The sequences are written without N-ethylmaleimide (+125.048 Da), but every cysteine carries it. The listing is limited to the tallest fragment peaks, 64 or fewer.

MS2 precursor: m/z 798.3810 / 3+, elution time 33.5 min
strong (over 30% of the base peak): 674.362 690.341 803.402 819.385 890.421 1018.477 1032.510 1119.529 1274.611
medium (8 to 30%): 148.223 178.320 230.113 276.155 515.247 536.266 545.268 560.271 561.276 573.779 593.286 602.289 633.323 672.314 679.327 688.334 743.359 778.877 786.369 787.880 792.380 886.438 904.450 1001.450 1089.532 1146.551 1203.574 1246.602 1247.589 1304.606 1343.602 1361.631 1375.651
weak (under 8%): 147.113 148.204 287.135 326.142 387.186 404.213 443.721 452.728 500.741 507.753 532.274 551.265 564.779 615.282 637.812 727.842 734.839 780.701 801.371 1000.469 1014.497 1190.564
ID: RQFELETQGGGATQAEGTQQEK
Probability: 0.99
Other possibilities: none close
Modified residues: none | Calculated mass: 2392.1255 Da | Mass error: -1.8 ppm | Intensity explained: 93% | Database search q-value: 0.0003 | Order taken from the database: R1-E4
Peak assignments:
y_8 890.421
b_6 803.402
y_6 690.341
y_7 819.385
y_10 1119.529
b_8 1032.510
b_5 674.362
b_12 1274.611
y_9 1018.477
b_7 904.450
y_14 1361.631
b_4 561.276
y_9-NH3 1001.450
p-H2O(3+) 792.380
TQ internal 230.113
b_11(2+) 602.289
b_11 1203.574
b_10 1146.551
b_9 1089.532
b_15(2+) 787.880
b_13-H2O(2+) 679.327
y_5 633.323
b_13 1375.651
b_13(2+) 688.334
b_10(2+) 573.779
y_12 1247.589
b_9(2+) 545.268
b_15-H2O(2+) 778.877
y_14-H2O(2+) 672.314
b_6-NH3 786.369
b_7-H2O 886.438
y_14-H2O 1343.602
y_2 276.155
b_9-H2O(2+) 536.266
y_10(2+) 560.271
y_13 1304.606
b_11-H2O(2+) 593.286
b_14-H2O(2+) 743.359
y_4-NH3 515.247
y_3 404.213
y_4 532.274
y_9-H2O(2+) 500.741
b_7(2+) 452.728
y_3-NH3 387.186
y_1 147.113
b_12(2+) 637.812
b_8-H2O(2+) 507.753
b_10-H2O(2+) 564.779
b_8-H2O 1014.497
y_9-H2O 1000.469
y_11 1190.564
y_10-H2O(2+) 551.265
TQG internal 287.135
y_7-H2O 801.371
b_7-H2O(2+) 443.721

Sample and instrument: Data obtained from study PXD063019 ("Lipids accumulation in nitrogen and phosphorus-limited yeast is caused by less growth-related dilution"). Organisms in this study: Yarrowia lipolytica and Rhodotorula toruloides. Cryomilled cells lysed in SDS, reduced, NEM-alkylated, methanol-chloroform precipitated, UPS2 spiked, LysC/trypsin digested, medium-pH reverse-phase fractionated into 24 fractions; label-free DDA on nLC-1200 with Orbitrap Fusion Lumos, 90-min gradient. Sample details: strain: IFO0880; material: cells; method: label-free data-dependent acquisition, Orbitrap Fusion Lumos. Protease for the digest: trypsin. Frag. method: HCD.